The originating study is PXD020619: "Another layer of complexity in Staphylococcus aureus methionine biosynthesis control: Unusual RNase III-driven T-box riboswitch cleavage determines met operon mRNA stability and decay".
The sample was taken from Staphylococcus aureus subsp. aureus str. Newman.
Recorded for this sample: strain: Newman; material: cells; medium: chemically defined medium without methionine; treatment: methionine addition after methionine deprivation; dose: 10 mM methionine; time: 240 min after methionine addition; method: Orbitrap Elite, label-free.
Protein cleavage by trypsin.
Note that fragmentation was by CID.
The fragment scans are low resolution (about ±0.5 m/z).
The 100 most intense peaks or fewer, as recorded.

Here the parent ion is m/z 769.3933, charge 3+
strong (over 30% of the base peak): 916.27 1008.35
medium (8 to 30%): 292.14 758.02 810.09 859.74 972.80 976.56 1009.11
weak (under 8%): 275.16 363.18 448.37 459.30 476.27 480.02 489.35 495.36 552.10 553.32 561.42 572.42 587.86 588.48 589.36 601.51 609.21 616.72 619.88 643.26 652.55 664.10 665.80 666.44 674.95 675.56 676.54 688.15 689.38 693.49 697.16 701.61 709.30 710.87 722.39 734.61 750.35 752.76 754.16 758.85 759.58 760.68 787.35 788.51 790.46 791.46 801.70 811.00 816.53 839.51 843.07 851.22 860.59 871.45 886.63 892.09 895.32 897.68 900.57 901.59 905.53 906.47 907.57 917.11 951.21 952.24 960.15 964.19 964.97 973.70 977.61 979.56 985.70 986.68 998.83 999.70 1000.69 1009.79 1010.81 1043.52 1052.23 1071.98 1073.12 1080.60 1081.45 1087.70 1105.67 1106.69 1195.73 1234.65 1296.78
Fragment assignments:
- 275.16: y3
- 489.35: y5
- 588.48: y6
- 675.56: y7
- 790.46: y8
- 905.53: y9
- 976.56: y10
- 1105.67: y11
- 810.09: y15++
- 916.27: y17++
- 972.80: y18++
- 1008.35: y19++
- 292.14: b2
- 363.18: b3
- 476.27: b4
- 601.51: b10++
- 701.61: b12++
- 816.53: b14++
- 960.15: b17++
- 1052.23: b19++
- 1080.60: b20++
- 859.74: y16++ or b15++
- 676.54: y7 M+1
- 791.46: y8 M+1
- 906.47: y9 M+1
- 977.61: y10 M+1
Match: YQALLVNRNEEADDSVTIAGK, 99%
Formula: C98H160N28O36
Monoisotopic mass: 2305.1550 Da
Share of listed intensity explained: 62%
Bond coverage: 15 of 20
Protein: Diaminopimelate decarboxylase (lysA, A0A0H3KCP4)
Residues: 327-347
Measured neutral mass: 2305.158 Da
Order taken from the database: Y1-Q2, L5-V6, N7-E10